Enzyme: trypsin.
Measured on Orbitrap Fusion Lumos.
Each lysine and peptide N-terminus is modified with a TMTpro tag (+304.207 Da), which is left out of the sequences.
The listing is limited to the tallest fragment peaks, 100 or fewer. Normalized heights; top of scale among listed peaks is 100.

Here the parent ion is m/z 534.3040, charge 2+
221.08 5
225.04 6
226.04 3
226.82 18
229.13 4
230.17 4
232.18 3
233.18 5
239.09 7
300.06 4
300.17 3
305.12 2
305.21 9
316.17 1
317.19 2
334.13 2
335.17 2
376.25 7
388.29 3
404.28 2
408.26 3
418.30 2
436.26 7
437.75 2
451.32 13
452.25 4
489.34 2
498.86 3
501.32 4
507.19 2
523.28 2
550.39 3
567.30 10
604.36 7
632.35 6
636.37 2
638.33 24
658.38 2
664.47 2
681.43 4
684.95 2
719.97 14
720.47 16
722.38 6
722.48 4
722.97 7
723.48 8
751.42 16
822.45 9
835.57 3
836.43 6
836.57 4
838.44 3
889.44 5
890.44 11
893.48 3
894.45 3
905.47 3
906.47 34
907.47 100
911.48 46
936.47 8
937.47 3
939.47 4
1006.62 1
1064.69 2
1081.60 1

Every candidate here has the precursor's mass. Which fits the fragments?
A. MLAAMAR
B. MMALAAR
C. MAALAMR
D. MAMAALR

Pick B, MMALAAR.

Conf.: almost certain
Assignments: y3 at 317.19; y5 at 501.32; y6 at 632.35; b1 at 436.26; b2 at 567.30; b3 at 638.33; b4 at 751.42; b5 at 822.45; y2-NH3 at 229.13; y3-NH3 at 300.17; a1 at 408.26; intact tag at 305.21